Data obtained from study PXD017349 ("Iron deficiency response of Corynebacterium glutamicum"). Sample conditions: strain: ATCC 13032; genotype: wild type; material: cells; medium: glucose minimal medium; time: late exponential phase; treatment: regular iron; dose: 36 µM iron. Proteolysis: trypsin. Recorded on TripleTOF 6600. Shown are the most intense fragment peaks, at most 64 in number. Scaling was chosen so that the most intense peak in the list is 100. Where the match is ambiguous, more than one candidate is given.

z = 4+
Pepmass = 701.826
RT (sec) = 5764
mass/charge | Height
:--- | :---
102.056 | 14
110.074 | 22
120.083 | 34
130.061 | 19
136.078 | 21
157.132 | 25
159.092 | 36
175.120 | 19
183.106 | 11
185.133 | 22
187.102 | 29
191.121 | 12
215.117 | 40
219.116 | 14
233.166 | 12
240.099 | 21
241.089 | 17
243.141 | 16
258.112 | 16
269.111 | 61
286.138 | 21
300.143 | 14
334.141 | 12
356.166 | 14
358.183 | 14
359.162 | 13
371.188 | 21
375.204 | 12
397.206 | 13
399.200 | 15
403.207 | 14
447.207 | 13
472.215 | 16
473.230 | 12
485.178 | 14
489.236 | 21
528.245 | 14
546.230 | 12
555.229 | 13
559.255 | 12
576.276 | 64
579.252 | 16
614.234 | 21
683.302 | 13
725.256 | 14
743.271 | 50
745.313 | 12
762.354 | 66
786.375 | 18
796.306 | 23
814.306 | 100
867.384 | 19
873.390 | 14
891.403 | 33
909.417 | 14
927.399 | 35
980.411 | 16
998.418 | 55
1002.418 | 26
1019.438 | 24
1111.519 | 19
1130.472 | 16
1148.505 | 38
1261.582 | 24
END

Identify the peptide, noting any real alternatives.
1. MHSEEEALAIVDAFLEQEWSNAER - firm, 99%

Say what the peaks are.
102.06: imm(E)
110.07: imm(H)
120.08: imm(F)
159.09: imm(W)
175.12: y1
191.12: internal-AF-CO
219.12: internal-AF
240.10: internal-EQ-H2O
258.11: internal-EQ
269.11: b2
334.14: internal-DAF
375.20: y3
472.22: y4-NH3
485.18: b4
489.24: y4
559.26: y5-NH3
576.28: y5
614.23: b5
725.26: b6-H2O
743.27: b6
745.31: y6-NH3
762.35: y6
796.31: b7-H2O
814.31: b7
873.39: y7-H2O
891.40: y7
927.40: b8
980.41: b9-H2O
998.42: b9
1002.42: y8-NH3
1019.44: y8
1111.52: b10
1130.47: y9-H2O
1148.51: y9
1261.58: y10

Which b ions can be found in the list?
b2, b4, b5, b6, b7, b8, b9 and b10.